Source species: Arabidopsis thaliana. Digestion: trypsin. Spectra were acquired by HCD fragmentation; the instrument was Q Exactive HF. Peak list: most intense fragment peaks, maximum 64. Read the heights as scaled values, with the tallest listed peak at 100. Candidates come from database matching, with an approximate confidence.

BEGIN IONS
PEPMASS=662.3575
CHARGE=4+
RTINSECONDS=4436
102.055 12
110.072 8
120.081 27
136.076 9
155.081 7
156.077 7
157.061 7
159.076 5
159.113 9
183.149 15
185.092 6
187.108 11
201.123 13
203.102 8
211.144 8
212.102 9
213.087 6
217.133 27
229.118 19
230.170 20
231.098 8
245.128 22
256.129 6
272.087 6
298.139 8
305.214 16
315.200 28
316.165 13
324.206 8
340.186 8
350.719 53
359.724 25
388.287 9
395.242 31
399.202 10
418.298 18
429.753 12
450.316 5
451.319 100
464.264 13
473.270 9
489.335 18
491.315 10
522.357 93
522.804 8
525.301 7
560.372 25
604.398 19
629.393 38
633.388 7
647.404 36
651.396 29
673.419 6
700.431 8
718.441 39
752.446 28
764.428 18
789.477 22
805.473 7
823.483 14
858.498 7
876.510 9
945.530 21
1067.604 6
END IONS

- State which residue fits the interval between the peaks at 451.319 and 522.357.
  Gap: 71.038 | Match: alanine (A) | Residue mass: 71.037

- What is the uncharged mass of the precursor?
  That works out to 2645.401 Da: (m/z − 1.00728) × 4.

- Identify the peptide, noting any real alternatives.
  [TMTpro]-LAASAASSVEVSSDPFATEAK[TMTpro] - high, 99%

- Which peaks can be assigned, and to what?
  * 102.055 = immonium E
* 120.081 = immonium F
* 159.076 = internal-AS
* 159.113 = internal-SV-CO
* 185.092 = internal-DP-CO
* 187.108 = internal-SV
* 201.123 = internal-VE-CO
* 203.102 = internal-TE-CO
* 213.087 = internal-DP
* 217.133 = internal-PF-CO
* 229.118 = internal-VE
* 231.098 = internal-TE
* 245.128 = internal-PF
* 305.214 = intact tag
* 316.165 = internal-PFA
* 418.298 = b1
* 451.319 = y1
* 489.335 = b2
* 522.357 = y2
* 525.301 = y7-H2O 2+
* 560.372 = b3
* 629.393 = b4-H2O
* 633.388 = y3-H2O
* 647.404 = b4
* 651.396 = y3
* 700.431 = b5-H2O
* 718.441 = b5
* 752.446 = y4
* 789.477 = b6
* 805.473 = y5-H2O
* 823.483 = y5
* 858.498 = b7-H2O
* 876.510 = b7
* 945.530 = b8-H2O
* 1067.604 = y7

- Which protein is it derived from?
  Ribonuclease TUDOR 1 (TSN1, Q8VZG7), residues 259 to 279 (other genes whose proteins hold it: 2).

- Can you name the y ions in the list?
  y1, y2, y3, y4, y5 and y7.

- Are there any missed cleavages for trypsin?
  Missed cleavages: none.